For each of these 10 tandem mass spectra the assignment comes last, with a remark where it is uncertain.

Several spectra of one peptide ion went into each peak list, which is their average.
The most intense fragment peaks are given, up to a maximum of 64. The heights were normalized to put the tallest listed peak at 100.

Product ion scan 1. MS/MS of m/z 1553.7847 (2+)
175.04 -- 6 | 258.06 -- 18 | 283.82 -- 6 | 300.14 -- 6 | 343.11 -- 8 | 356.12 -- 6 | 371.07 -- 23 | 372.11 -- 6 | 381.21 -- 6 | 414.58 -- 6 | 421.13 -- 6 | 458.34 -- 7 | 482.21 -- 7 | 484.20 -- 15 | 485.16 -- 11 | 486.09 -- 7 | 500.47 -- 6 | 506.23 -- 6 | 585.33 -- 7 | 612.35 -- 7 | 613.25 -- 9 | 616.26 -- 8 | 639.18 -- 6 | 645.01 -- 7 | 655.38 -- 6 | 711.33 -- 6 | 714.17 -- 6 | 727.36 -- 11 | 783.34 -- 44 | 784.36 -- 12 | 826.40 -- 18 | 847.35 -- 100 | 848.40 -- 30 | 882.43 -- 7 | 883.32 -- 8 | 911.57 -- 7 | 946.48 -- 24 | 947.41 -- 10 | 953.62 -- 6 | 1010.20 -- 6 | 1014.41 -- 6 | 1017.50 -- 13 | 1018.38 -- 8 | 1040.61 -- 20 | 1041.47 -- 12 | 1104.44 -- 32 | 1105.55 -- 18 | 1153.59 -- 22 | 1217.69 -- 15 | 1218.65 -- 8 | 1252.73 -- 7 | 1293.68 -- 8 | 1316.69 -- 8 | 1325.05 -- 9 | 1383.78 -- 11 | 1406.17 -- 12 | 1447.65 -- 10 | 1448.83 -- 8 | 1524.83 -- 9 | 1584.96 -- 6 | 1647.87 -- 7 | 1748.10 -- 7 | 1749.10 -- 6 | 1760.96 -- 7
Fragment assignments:
* 175.04 = y1 +R
* 421.13 = y3 +M[Oxidation]V
* 847.35 = y7
* 946.48 = y8 +V
* 1017.50 = y9 +A
* 1104.44 = y10 +S
* 1217.69 = y11 +I
* 1316.69 = y12 +V
* 1447.65 = y13 +M
* 1647.87 = y15 +AE
* 1760.96 = y16 +L
* 1293.68 = y23^2+
* 848.40 = y7 M+1
* 947.41 = y8 M+1
* 1018.38 = y9 M+1
* 1105.55 = y10 M+1
* 1218.65 = y11 M+1
* 1448.83 = y13 M+1
Potential peptides:
1. GTSFGAPC[Carbamidomethyl]LLENVLAEMVISAVPSIEM[Oxidation]VR, probability 90%

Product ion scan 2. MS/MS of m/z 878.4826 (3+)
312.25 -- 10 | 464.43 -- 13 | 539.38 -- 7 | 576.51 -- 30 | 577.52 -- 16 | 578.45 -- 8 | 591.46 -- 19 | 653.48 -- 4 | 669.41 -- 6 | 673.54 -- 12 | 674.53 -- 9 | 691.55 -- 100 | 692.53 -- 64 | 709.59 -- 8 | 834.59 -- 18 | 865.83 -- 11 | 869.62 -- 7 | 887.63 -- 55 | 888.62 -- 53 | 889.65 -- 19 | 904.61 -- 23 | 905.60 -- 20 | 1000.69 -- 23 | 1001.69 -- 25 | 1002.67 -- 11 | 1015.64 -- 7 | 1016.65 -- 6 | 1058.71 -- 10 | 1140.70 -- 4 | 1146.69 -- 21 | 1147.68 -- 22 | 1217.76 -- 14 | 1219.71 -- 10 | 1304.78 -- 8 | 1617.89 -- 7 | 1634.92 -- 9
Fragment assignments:
* 591.46 = y5
* 904.61 = y8 +AIE
* 1146.69 = y10 +NQ
* 1217.76 = y11 +A
* 1304.78 = y12 +S
* 576.51 = b5
* 691.55 = b6 +D
* 887.63 = b8 +PV
* 1000.69 = b9 +L
* 865.83 = b17^2+
* 1015.64 = y9-NH3
* 673.54 = b6-H2O
* 869.62 = b8-H2O
* 1140.70 = b11-H2O
* 1016.65 = y9-NH3 M+1
Potential peptides:
1. HVLLLDPVLGTGNSANQAIELLMSK, probability 90%

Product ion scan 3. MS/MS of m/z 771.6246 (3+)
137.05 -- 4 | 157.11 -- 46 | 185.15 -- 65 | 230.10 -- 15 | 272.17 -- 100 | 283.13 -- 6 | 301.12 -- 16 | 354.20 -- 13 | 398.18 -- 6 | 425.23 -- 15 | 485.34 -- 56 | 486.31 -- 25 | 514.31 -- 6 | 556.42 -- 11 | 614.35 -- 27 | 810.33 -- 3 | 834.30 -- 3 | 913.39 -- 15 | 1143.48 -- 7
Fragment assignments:
* 272.17 = y2 +PR
* 137.05 = y2^2+
* 614.35 = y6
* 185.15 = b2 +IA
* 556.42 = b7
* 913.39 = y9-H3PO4
* 1143.48 = y11-H3PO4
* 157.11 = y1-H2O or a2
* 485.34 = y5 or b6
Potential peptides:
1. IAAATGAAYS[Phospho]DDDDS[Phospho]DEAAAPR, probability 40%
2. IAAAT[Phospho]GAAYSDDDDS[Phospho]DEAAAPR, probability 25%
3. IAAATGAAY[Phospho]SDDDDS[Phospho]DEAAAPR, probability 15%
These differ only in where the modification sits.

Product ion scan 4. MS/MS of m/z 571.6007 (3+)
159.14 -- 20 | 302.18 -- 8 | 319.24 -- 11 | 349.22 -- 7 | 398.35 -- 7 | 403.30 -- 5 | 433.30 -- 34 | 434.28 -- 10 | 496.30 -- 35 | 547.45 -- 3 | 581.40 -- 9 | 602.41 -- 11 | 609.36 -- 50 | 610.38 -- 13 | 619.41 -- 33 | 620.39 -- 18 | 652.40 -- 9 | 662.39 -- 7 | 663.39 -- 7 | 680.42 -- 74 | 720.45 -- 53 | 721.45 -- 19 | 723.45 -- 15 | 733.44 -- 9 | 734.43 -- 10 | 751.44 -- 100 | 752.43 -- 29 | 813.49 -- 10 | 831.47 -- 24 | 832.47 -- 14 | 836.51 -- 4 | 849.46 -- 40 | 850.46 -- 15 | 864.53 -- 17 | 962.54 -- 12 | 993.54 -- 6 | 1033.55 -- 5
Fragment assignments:
* 433.30 = y4
* 619.41 = y5 +W
* 720.45 = y6 +T
* 849.46 = y7 +E
* 962.54 = y8 +L
* 1033.55 = y9 +A
* 496.30 = b4
* 609.36 = b5 +L
* 680.42 = b6 +A
* 751.44 = b7 +A
* 864.53 = b8 +L
* 993.54 = b9 +E
* 602.41 = y5-NH3
* 831.47 = y7-H2O
* 349.22 = b3-H2O
* 662.39 = b6-H2O
* 663.39 = b6-NH3
* 733.44 = b7-H2O
* 734.43 = b7-NH3
* 581.40 = a5
* 652.40 = a6
* 836.51 = a8
* 159.14 = Imm-W
* 434.28 = y4 M+1
* 610.38 = b5 M+1
* 721.45 = y6 M+1
* 752.43 = b7 M+1
* 832.47 = y7-H2O M+1
* 850.46 = y7 M+1
Potential peptides:
1. HNDELAALETWDNGK, probability 99%

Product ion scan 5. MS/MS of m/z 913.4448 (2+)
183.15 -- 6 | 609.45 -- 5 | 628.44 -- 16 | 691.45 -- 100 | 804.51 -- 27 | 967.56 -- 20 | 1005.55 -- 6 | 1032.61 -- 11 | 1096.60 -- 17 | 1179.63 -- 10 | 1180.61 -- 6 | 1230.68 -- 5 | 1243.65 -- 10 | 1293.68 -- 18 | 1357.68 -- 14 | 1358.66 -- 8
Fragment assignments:
* 691.45 = y7
* 804.51 = y8 +L
* 967.56 = y9 +Y
* 1096.60 = y10 +E
* 1243.65 = y11 +M[Oxidation]
* 1357.68 = y12 +N
* 1005.55 = b9-NH3
* 1358.66 = y12 M+1
Potential peptides:
1. IAGNLNM[Oxidation]EYLPM[Oxidation]GGSVK, probability 90%

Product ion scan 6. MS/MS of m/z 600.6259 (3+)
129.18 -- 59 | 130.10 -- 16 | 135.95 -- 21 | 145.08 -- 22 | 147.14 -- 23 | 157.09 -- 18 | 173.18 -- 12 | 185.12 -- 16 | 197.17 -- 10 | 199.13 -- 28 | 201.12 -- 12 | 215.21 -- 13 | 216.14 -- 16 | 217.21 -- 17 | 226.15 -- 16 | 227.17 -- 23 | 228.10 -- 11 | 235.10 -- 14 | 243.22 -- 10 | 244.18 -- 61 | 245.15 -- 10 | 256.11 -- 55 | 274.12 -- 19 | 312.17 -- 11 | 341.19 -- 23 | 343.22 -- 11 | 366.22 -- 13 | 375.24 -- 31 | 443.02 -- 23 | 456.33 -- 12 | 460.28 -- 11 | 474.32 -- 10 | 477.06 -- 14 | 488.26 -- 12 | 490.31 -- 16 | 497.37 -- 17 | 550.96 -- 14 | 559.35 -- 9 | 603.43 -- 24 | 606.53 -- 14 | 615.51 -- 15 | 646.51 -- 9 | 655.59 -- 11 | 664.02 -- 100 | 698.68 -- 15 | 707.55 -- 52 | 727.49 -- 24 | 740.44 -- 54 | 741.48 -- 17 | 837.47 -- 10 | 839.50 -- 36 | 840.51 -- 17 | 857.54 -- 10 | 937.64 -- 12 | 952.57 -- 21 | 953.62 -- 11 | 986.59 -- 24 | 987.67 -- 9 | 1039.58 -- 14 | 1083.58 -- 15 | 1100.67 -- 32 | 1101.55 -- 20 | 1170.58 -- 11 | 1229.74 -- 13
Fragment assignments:
* 147.14 = y1 +K
* 244.18 = y2 +P
* 375.24 = y3 +M
* 490.31 = y4 +D
* 603.43 = y5 +L
* 740.44 = y6 +H
* 839.50 = y7 +V
* 986.59 = y8 +F
* 1100.67 = y9 +N
* 550.96 = y9^2+
* 1229.74 = y10 +E
* 615.51 = y10^2+
* 664.02 = y11^2+ +P
* 707.55 = y12^2+ +S
* 145.08 = b2 +GS
* 274.12 = b3 +E
* 474.32 = b5 +LS
* 129.18 = y1-H2O
* 227.17 = y2-NH3
* 1083.58 = y9-NH3
* 606.53 = y10-H2O^2+
* 256.11 = b3-H2O
* 456.33 = b5-H2O
* 741.48 = y6 M+1
* 840.51 = y7 M+1
* 987.67 = y8 M+1
* 1101.55 = y9 M+1
Potential peptides:
1. GSELSPENFVHLDMPK, probability 99%

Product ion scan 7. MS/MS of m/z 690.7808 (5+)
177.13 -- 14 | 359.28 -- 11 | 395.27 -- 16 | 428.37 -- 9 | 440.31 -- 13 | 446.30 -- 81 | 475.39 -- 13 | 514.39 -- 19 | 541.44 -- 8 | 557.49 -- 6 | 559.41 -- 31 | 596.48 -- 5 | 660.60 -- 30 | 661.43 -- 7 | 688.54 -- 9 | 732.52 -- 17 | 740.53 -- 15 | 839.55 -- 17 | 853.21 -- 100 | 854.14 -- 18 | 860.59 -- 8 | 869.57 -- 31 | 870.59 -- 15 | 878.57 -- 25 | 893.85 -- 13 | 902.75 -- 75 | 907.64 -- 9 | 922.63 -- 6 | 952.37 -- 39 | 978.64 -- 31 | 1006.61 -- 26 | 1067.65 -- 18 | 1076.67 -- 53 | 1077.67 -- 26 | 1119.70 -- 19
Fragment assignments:
* 732.52 = y8
* 869.57 = y9 +H
* 1006.61 = y10 +H
* 1119.70 = y11 +L
* 660.60 = y13^2+ +SI
* 853.21 = y17^2+
* 902.75 = y18^2+ +V
* 952.37 = y19^2+ +V
* 878.57 = b9
* 1076.67 = b11 +VV
* 688.54 = b14^2+ +IGE
* 514.39 = y6-H2O
* 978.64 = y20-H2O^2+
* 860.59 = b9-H2O
* 870.59 = y9 M+1
* 1077.67 = b11 M+1
Potential peptides:
1. GILLDHATGVVIGETAVVGDNVSILHHVTLGGTGK, probability 90%

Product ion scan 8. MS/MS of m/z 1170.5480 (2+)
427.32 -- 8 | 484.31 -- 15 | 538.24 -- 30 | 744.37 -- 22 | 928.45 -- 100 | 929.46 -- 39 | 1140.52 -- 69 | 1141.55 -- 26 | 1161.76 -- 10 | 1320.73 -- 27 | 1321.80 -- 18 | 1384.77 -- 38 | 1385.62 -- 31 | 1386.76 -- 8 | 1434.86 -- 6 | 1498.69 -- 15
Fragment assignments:
* 744.37 = y7
* 928.45 = y9 +PS
* 1140.52 = y11 +PD
* 1384.77 = y13 +PM[Oxidation]
* 1498.69 = y14 +N
* 427.32 = y4-H2O
* 538.24 = a5
* 1161.76 = precursor-H2O^2+
* 929.46 = y9 M+1
* 1141.55 = y11 M+1
* 1385.62 = y13 M+1
Potential peptides:
1. FTM[Oxidation]GLFENPM[Oxidation]PDPSLADQLGK, probability 90%

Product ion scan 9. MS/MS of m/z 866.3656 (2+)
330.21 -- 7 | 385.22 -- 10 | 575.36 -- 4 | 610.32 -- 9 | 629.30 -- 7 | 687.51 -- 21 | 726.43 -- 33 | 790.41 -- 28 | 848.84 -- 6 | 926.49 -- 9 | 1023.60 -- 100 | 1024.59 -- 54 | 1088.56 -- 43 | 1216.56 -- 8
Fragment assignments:
* 790.41 = y6
* 1216.56 = y10
* 385.22 = b4-NH3
Potential peptides:
1. GETNNEPSIHDESM[Oxidation]R, probability 60%

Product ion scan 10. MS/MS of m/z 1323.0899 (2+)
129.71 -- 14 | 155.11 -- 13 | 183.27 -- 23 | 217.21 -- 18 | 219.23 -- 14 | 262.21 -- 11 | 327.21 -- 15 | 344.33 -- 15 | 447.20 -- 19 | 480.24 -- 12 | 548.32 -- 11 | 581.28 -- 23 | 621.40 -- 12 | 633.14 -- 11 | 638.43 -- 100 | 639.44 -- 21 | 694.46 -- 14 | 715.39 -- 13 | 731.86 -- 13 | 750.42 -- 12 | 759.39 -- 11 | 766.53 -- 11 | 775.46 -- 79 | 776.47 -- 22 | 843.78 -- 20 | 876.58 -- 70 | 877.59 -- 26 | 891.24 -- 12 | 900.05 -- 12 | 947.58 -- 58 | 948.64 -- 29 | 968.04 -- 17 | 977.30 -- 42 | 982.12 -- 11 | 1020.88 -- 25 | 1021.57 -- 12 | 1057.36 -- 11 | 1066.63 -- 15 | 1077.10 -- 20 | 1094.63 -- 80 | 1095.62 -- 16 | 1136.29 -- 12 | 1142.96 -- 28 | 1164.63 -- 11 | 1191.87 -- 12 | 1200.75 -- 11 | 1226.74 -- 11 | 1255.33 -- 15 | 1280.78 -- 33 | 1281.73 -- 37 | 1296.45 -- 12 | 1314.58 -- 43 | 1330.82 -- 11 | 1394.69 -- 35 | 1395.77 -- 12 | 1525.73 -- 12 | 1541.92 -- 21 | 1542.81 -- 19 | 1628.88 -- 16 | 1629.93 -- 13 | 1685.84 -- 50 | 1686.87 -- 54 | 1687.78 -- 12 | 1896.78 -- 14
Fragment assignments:
* 262.21 = y2 +SR
* 480.24 = y4 +SM
* 581.28 = y5 +T
* 638.43 = y6 +G
* 775.46 = y7 +H
* 876.58 = y8 +T
* 947.58 = y9 +A
* 1094.63 = y10 +F
* 1280.78 = y11 +W
* 1394.69 = y12 +N
* 1541.92 = y13 +F
* 1628.88 = y14 +S
* 1685.84 = y15 +G
* 843.78 = y15^2+
* 900.05 = y16^2+ +I
* 977.30 = y18^2+ +GP
* 1020.88 = y19^2+ +S
* 1142.96 = y21^2+ +DE
* 750.42 = b7
* 621.40 = y6-NH3
* 891.24 = y16-H2O^2+
* 968.04 = y18-H2O^2+
* 344.33 = b3-H2O
* 219.23 = a2
* 1314.58 = precursor-H2O^2+
* 639.44 = y6 M+1
* 776.47 = y7 M+1
* 877.59 = y8 M+1
* 948.64 = y9 M+1
* 1095.62 = y10 M+1
* 1395.77 = y12 M+1
* 1542.81 = y13 M+1
* 1629.93 = y14 M+1
* 1686.87 = y15 M+1
Potential peptides:
1. FVDDESGPIGSFNWFATHGTSMSR, probability 99%

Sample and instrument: The specimen is from Zea mays. The fragmentation method was HCD. MS2 resolution: low (0.5 m/z tolerance).